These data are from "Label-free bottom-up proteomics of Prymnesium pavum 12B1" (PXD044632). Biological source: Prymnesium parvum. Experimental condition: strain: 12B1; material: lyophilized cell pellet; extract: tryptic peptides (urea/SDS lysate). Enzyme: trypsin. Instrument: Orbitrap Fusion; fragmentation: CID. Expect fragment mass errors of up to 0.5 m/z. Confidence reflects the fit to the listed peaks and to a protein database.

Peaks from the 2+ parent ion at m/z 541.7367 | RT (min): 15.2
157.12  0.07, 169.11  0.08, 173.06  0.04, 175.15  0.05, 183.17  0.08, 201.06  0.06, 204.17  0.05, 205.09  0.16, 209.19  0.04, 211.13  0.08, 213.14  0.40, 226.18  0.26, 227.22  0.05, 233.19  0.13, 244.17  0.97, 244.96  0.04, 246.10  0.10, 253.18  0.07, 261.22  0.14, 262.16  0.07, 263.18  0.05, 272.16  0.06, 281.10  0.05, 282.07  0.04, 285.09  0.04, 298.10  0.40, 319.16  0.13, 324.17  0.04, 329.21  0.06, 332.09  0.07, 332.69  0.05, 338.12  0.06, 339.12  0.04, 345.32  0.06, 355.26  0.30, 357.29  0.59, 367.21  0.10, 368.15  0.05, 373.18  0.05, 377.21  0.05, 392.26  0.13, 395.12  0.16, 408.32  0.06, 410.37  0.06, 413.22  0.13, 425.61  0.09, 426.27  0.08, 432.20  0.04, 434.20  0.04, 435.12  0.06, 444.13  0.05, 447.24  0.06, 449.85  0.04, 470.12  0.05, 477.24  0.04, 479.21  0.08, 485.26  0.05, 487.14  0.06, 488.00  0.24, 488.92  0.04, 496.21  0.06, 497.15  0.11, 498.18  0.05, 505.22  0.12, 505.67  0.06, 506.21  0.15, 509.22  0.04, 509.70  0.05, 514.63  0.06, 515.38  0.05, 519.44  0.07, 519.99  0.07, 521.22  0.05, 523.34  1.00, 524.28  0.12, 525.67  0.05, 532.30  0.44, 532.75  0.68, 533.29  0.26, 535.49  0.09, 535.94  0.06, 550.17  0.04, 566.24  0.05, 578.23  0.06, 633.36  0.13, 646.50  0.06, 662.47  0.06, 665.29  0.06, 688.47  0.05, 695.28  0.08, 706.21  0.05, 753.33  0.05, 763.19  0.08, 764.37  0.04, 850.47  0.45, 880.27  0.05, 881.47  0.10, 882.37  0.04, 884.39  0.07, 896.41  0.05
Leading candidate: TMSGQMQGSR
Confidence: firm
Theoretical neutral mass: 1081.4645 Da
Error: -5.2 ppm
Matched intensity: 16%
Backbone bonds with an ion: 6 of 9
Protein's organism: Prymnesium parvum
Matched peaks:
- y1, 175.15
- y3, 319.16
- y4, 447.24
- y5, 578.23
- y8, 850.47
- b2, 233.19
- b4, 377.21
- b5, 505.22
- b5-H2O, 487.14
- a2, 205.09
- parent-H2O^2, 532.75